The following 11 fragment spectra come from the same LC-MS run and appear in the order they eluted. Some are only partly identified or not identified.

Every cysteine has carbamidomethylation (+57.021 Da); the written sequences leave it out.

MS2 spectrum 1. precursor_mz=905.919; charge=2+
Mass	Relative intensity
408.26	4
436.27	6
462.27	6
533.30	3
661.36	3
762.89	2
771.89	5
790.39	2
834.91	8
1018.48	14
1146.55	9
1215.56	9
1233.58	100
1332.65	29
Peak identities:
- 533.30: y5+
- 661.36: y6+
- 790.39: y7+
- 1018.48: y9+
- 1146.55: y10+
- 1233.58: y11+
- 1332.65: y12+
- 771.89: y14++
- 1215.56: y11-H2O+
- 762.89: y14-H2O++
Plausible peptides:
- TS[Phospho]PLVSQNNEQGSTLR, probable, 85%
- T[Phospho]SPLVSQNNEQGSTLR, outside chance, 15%
The site of the modification is ambiguous.

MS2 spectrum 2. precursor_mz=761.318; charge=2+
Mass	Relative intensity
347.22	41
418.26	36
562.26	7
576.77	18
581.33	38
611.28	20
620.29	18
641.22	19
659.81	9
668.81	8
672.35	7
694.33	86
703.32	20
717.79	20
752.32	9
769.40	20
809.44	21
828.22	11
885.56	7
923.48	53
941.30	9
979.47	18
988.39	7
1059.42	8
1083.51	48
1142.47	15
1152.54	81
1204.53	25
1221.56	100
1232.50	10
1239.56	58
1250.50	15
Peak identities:
- 418.26: y4+
- 581.33: y5+
- 809.44: y7+
- 923.48: y8+
- 1083.51: y9+
- 1250.50: y10+
- 717.79: y12++
- 828.22: b7+
- 941.30: b8+
- 1152.54: y10-H3PO4+
- 1232.50: y10-H2O+
- 576.77: y10-H3PO4++
- 1239.56: y11-H3PO4+
- 620.29: y11-H3PO4++
- 668.81: y12-H3PO4++
- 752.32: p-H2O++
Plausible peptides:
- SPSS[Phospho]CNDLYATVK, secure, 98%

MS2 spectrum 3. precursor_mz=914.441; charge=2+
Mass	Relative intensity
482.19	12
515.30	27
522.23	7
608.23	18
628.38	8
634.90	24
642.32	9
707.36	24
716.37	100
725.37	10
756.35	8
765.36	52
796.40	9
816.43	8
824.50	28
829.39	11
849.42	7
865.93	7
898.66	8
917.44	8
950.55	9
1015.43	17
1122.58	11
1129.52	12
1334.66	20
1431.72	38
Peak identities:
- 1334.66: y10+
- 765.36: b7+
- 1122.58: b10+
Plausible peptides:
- AGHDIRDMLLSCHFR, uncertain, 60%
- something else, uncertain, 40%

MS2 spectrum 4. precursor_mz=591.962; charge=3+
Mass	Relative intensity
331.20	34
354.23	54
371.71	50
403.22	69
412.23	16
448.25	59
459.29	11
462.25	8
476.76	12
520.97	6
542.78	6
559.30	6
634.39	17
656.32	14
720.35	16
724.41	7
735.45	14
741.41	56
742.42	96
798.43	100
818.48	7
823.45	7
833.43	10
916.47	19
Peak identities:
- 331.20: y3+
- 459.29: y4+
- 742.42: y6+
- 371.71: y6++
- 724.41: y6-H2O+
- 720.35: b6-H3PO4+
- 833.43: b7-H3PO4+
- 559.30: p-H3PO4+++
Plausible peptides:
- RTS[Phospho]IIS[Phospho]LTPWKPSK, outside chance, 35%
- RT[Phospho]SIIS[Phospho]LTPWKPSK, outside chance, 20%
- RTS[Phospho]IISLT[Phospho]PWKPSK, outside chance, 15%
- RT[Phospho]SIISLT[Phospho]PWKPSK, outside chance, 10%
- something else, outside chance, 20%
The site of the modification is ambiguous.

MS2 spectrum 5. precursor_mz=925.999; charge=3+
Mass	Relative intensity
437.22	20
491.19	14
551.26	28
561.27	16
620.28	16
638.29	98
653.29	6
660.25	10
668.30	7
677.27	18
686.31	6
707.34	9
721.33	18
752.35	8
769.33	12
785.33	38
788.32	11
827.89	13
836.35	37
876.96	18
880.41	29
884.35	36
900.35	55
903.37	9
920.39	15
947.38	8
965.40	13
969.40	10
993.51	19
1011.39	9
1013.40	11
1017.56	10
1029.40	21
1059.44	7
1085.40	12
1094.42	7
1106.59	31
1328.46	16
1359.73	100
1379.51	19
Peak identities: no assignments
Plausible peptides: unassigned

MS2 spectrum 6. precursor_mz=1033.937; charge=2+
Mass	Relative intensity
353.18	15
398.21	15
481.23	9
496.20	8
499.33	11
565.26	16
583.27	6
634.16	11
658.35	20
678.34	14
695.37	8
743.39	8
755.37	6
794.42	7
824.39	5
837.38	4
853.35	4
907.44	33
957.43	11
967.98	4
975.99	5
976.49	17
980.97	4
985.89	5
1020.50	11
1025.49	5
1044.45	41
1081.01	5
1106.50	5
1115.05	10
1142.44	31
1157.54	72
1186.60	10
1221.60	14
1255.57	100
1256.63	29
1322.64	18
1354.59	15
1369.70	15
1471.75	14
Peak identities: no assignments
Plausible peptides: not identified

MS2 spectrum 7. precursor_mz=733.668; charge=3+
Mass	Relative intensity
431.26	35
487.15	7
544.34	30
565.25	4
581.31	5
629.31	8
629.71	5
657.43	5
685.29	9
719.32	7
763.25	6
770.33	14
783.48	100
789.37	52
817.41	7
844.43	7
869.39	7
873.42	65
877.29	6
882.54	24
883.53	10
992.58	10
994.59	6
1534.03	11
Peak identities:
- 431.26: y4+
- 544.34: y5+
- 657.43: y6+
- 763.25: b6+
- 877.29: b7+
- 783.48: y8-H3PO4+
- 882.54: y9-H3PO4+
- 487.15: b4-H2O+
Plausible peptides:
- EDEMEENLTQVGS[Phospho]ILGNLK, probable, 90%

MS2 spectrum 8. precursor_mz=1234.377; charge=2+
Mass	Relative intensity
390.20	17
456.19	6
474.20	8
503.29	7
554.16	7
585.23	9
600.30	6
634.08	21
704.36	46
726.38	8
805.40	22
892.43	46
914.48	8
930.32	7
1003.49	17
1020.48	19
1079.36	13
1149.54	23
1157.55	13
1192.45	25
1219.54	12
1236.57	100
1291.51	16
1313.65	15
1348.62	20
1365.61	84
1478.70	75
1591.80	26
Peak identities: no assignments
Plausible peptides: unknown

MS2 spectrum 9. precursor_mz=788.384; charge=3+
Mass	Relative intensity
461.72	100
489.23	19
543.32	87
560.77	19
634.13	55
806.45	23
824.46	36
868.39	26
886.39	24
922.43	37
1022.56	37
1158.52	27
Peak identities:
- 543.32: y5+
- 922.43: y8+
- 461.72: y8++
- 560.77: y10++
- 886.39: b7+
- 824.46: y8-H3PO4+
- 1022.56: y10-H3PO4+
- 868.39: b7-H2O+
- 489.23: int(PLDY)
Plausible peptides:
- FPLDYYSIPFPTPTT[Phospho]PLTGR, uncertain, 45%
- FPLDYYSIPFPTPT[Phospho]TPLTGR, outside chance, 15%
- something else, uncertain, 40%
The site of the modification is ambiguous.

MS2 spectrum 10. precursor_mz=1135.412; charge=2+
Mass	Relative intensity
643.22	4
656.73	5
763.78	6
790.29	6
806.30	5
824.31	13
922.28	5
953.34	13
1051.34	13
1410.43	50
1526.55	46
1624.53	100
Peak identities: no assignments
Plausible peptides: none found

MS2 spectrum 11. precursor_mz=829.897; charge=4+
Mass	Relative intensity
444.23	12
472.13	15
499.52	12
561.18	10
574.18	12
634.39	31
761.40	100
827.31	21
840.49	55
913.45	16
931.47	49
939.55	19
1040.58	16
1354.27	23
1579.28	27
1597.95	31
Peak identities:
- 761.40: y7+
- 840.49: b8+
- 939.55: b9+
- 931.47: y9-H3PO4+
Plausible peptides:
- ATLQALLEVVASDDGDVLDSFQTS[Phospho]PSTESLK, uncertain, 55%
- something else, uncertain, 45%

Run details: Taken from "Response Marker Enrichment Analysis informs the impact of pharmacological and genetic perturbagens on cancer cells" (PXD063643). The analysed material came from Homo sapiens. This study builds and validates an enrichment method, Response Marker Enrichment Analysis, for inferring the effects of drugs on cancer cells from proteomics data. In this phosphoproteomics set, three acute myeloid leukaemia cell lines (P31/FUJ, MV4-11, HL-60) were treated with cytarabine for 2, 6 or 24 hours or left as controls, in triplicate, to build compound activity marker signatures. Experimental condition: strain: MV4-11; material: acute myeloid leukaemia cell line cells; health: acute myeloid leukaemia; extract: phosphopeptide enrichment (TiO2). Proteins were digested with trypsin. For these measurements the instrument was Q Exactive.